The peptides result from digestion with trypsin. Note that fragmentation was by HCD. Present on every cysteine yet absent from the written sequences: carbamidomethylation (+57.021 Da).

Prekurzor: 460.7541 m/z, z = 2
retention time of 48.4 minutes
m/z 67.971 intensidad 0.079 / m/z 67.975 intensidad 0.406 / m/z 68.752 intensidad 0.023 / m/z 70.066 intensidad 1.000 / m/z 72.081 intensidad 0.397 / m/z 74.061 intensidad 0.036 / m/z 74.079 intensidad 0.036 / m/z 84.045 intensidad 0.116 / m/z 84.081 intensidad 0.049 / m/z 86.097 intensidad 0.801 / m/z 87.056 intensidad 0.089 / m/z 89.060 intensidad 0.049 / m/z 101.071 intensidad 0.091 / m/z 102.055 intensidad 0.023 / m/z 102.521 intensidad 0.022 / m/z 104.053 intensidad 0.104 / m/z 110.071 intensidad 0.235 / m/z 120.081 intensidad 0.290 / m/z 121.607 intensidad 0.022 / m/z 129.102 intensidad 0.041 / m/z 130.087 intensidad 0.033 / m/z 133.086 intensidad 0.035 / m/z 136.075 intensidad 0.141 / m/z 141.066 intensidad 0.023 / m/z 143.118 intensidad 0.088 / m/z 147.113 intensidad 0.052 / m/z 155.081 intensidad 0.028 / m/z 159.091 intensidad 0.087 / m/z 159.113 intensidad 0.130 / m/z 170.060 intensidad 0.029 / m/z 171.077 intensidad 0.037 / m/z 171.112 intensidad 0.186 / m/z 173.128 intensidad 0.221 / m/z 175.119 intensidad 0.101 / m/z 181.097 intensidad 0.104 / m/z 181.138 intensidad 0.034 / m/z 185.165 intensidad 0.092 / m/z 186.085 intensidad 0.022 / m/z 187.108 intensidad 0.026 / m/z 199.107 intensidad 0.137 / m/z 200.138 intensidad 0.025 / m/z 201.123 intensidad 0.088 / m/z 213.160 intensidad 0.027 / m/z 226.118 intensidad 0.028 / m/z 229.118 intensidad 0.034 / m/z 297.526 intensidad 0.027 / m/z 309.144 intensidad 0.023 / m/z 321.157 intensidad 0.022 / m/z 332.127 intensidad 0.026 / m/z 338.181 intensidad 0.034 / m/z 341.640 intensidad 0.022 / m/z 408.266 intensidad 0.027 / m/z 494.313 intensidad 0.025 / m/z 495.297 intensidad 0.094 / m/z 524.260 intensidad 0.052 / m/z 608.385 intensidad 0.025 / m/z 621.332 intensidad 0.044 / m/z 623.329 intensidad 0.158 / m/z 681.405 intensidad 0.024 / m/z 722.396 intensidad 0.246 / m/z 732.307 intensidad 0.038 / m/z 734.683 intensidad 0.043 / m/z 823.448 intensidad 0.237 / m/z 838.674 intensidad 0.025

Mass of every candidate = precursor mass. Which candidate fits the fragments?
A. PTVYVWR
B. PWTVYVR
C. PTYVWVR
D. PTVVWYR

Result: D, PTVVWYR.

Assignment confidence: high
Interpreted peaks: immonium P = 70.066 | immonium V = 72.081 | immonium T = 74.061 | immonium Y = 136.075 | immonium W = 159.091 | a2 = 171.112 | TV-CO internal = 173.128 | y1 = 175.119 | b2-H2O = 181.097 | b2 = 199.107 | TV internal = 201.123 | y2-NH3 = 321.157 | y2 = 338.181 | y3 = 524.260 | y4 = 623.329 | y5 = 722.396 | y6 = 823.448